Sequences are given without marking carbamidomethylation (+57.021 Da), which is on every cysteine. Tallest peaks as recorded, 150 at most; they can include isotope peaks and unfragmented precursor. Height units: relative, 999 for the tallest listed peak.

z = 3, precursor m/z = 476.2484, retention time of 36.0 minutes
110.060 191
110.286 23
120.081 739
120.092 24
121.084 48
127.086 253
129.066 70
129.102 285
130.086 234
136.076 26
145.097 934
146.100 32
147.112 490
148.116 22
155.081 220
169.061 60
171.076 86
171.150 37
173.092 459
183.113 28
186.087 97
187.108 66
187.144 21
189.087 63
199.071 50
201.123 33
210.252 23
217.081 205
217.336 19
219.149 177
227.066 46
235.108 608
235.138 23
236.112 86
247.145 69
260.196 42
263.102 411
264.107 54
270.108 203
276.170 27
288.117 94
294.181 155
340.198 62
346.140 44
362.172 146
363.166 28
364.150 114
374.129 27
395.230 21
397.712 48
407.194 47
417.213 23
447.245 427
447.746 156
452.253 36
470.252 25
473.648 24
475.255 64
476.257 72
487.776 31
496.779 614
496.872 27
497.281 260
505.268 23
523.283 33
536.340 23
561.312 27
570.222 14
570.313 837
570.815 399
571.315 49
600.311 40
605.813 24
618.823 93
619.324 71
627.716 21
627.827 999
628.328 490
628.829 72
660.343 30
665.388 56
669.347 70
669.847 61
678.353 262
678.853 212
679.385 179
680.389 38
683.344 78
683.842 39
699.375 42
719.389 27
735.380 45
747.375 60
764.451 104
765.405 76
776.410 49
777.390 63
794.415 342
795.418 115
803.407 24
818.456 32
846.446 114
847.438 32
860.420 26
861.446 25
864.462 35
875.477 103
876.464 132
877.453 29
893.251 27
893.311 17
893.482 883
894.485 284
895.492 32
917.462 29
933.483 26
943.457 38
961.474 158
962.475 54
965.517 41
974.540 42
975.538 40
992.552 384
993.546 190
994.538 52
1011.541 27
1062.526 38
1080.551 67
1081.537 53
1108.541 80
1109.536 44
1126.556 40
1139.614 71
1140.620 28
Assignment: ATDFVVDRAGTFK (0.99)
Formula: C64H99N17O20 | Calculated mass: 1425.7252 Da | Precursor error: -1.3 ppm | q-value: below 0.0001 | Organism: Mus musculus | Precursor neutral mass: 1425.723 Da | Residues the ladder does not order: none
Peaks accounted for: 147.112 [y1], 294.181 [y2], 395.230 [y3], 452.253 [y4], 523.283 [y5], 679.385 [y6], 340.198 [y6^2], 794.415 [y7], 397.712 [y7^2], 893.482 [y8], 447.245 [y8^2], 992.552 [y9], 496.779 [y9^2], 1139.614 [y10], 570.313 [y10^2], 627.827 [y11^2], 678.353 [y12^2], 173.092 [b2], 288.117 [b3], 129.102 [y1-18], 130.086 [y1-17], 276.170 [y2-18], 776.410 [y7-18], 777.390 [y7-17], 875.477 [y8-18], 876.464 [y8-17], 974.540 [y9-18], 487.776 [y9-18^2], 561.312 [y10-18^2], 618.823 [y11-18^2], 669.347 [y12-18^2], 155.081 [b2-18], 270.108 [b3-18], 145.097 [a2], 129.066 [AG internal], 189.087 [TD-28 internal], 199.071 [TD-18 internal], 217.081 [TD internal], 219.149 [FV-28 internal], 235.108 [DF-28 internal], 247.145 [FV internal], 263.102 [DF internal], 346.140 [TDF-18 internal], 362.172 [DFV internal], 364.150 [TDF internal], 120.081 [F immonium], 121.084 [F immonium+i], 146.100 [a2+i], 148.116 [y1+i], 236.112 [DF-28 internal+i], 264.107 [DF internal+i], 447.746 [y8^2+i], 497.281 [y9^2+i], 570.815 [y10^2+i], 571.315 [y10^2+2i], 619.324 [y11-18^2+i], 628.328 [y11^2+i], 628.829 [y11^2+2i], 669.847 [y12-18^2+i], 678.853 [y12^2+i], 680.389 [y6+i], 795.418 [y7+i], 894.485 [y8+i], 895.492 [y8+2i], 975.538 [y9-18+i], 1140.620 [y10+i]

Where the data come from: Species in the dataset: Homo sapiens and Mus musculus. Sample conditions: strain: C57BL/6; material: cerebellum; genotype: wild type; extract: whole tissue lysate (8 M urea); method: Orbitrap Exploris 480. For digestion, trypsin was used. Dissociation method: HCD.